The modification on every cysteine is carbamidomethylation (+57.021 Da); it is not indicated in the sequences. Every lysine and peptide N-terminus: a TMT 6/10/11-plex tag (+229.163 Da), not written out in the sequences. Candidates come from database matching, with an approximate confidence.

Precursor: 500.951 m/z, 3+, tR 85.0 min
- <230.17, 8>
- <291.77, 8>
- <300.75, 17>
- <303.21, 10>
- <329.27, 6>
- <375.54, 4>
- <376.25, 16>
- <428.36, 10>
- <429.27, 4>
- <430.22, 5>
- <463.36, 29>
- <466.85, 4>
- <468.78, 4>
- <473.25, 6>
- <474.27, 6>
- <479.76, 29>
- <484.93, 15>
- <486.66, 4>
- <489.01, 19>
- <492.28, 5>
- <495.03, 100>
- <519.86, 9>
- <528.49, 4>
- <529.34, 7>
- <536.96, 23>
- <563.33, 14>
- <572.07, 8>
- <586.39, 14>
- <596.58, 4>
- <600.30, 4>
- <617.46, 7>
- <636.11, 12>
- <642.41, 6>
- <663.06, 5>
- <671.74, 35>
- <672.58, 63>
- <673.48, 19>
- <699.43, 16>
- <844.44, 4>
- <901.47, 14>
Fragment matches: 376.25 is y(1) +K, 463.36 is y(2) +S, 600.30 is y(3) +H, 300.75 is y(3)^2, 572.07 is y(9)^2, 529.34 is b(3) +EAV, 642.41 is b(4) +L, 699.43 is b(5) +G, 901.47 is b(7) +SD, 519.86 is b(8)^2 +H, 495.03 is precursor-H2O^3
Likeliest peptide: EAVLGSDHSK, 99%
Elemental formula: C59[13C]8H111N15[15N]2O21
Explained intensity: 39%
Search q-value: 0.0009
Organism: Rattus norvegicus
Neutral mass: 1499.831 Da
Order not shown by the fragments: A2-V3, S6-D7

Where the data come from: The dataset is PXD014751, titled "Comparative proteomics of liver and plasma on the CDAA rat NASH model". Species sampled: Rattus norvegicus. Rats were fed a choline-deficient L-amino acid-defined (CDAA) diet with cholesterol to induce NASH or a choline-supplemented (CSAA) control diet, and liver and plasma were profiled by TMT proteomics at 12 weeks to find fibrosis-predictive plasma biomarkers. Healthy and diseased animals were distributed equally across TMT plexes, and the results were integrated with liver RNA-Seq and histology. Enzyme: trypsin. Mass spectrometer Orbitrap Fusion Lumos, fragmentation CID. Fragments were measured at unit resolution, so match them within 0.5 m/z.